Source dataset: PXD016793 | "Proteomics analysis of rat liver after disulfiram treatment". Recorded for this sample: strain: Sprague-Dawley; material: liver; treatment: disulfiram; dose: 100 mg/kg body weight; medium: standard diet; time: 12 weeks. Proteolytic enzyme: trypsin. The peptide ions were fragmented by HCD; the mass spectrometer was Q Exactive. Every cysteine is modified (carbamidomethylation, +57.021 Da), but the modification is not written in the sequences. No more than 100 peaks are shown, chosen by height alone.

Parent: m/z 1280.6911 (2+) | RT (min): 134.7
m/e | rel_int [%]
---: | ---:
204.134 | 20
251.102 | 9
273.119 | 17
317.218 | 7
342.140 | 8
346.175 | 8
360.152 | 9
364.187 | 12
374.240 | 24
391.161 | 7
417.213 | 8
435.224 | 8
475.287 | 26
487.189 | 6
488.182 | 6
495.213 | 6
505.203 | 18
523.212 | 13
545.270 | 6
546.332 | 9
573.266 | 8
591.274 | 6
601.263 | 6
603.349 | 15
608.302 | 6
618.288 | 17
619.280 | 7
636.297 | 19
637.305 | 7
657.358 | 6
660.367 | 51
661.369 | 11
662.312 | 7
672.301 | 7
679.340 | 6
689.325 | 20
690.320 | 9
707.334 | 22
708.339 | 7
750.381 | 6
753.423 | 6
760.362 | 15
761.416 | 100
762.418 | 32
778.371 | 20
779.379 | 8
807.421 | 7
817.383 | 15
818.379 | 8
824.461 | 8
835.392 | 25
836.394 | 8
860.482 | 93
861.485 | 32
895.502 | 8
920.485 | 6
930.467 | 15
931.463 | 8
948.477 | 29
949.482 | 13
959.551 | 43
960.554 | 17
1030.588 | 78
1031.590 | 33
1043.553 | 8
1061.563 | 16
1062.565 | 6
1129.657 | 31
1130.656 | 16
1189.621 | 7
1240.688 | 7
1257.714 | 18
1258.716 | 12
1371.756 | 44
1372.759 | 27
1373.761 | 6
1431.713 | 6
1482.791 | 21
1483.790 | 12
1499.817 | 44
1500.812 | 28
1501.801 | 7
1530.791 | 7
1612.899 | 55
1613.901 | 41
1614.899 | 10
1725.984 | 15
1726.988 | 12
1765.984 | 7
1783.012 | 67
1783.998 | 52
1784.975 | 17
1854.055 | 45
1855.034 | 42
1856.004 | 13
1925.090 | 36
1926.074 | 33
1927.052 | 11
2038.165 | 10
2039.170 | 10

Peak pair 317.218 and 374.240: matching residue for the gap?
The step is 57.022; glycine (G) has residue mass 57.021 and matches it.

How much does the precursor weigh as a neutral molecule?
2559.368 Da, which is the difference m/z − 1.00728 multiplied by 2.

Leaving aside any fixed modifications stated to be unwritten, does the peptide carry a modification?
No, there is none to report.

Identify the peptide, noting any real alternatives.
SGQSYLAAGLLQNQVAVVTGGATGIGK
Match probability: 99%

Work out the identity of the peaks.
204.134 y(2) | 317.218 y(3) | 374.240 y(4) | 475.287 y(5) | 603.349 y(7) | 660.367 y(8) | 761.416 y(9) | 860.482 y(10) | 959.551 y(11) | 1030.588 y(12) | 1129.657 y(13) | 1257.714 y(14) | 1371.756 y(15) | 1499.817 y(16) | 1612.899 y(17) | 1725.984 y(18) | 1783.012 y(19) | 1854.055 y(20) | 1925.090 y(21) | 2038.165 y(22) | 273.119 b(3) | 360.152 b(4) | 523.212 b(5) | 636.297 b(6) | 707.334 b(7) | 778.371 b(8) | 835.392 b(9) | 948.477 b(10) | 1061.563 b(11) | 1189.621 b(12) | 1431.713 b(14) | 1530.791 b(15) | 1240.688 y(14)-NH3 | 1482.791 y(16)-NH3 | 1765.984 y(19)-NH3 | 342.140 b(4)-H2O | 505.203 b(5)-H2O | 618.288 b(6)-H2O | 689.325 b(7)-H2O | 760.362 b(8)-H2O | 817.383 b(9)-H2O | 930.467 b(10)-H2O | 1043.553 b(11)-H2O | 608.302 a(6) | 679.340 a(7) | 750.381 a(8) | 920.485 a(10) | 251.102 internal-SY | 346.175 internal-SYL-H2O | 364.187 internal-SYL | 435.224 internal-SYLA | 637.305 b(6) 13C | 661.369 y(8) 13C | 708.339 b(7) 13C | 762.418 y(9) 13C | 779.379 b(8) 13C | 818.379 b(9)-H2O 13C | 836.394 b(9) 13C | 861.485 y(10) 13C | 931.463 b(10)-H2O 13C | 949.482 b(10) 13C | 960.554 y(11) 13C | 1031.590 y(12) 13C | 1062.565 b(11) 13C | 1130.656 y(13) 13C | 1258.716 y(14) 13C | 1372.759 y(15) 13C | 1373.761 y(15) 13C2 | 1483.790 y(16)-NH3 13C | 1500.812 y(16) 13C | 1613.901 y(17) 13C | 1614.899 y(17) 13C2 | 1726.988 y(18) 13C | 2039.170 y(22) 13C

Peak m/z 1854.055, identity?
The ion y(20) accounts for m/z 1854.055: the last 20 residues (AGLLQNQVAVVTGGATGIGK), charge 1+.

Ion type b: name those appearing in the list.
b3, b4, b5, b6, b7, b8, b9, b10, b11, b12, b14 and b15.

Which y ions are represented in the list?
y2, y3, y4, y5, y7, y8, y9, y10, y11, y12, y13, y14, y15, y16, y17, y18, y19, y20, y21 and y22.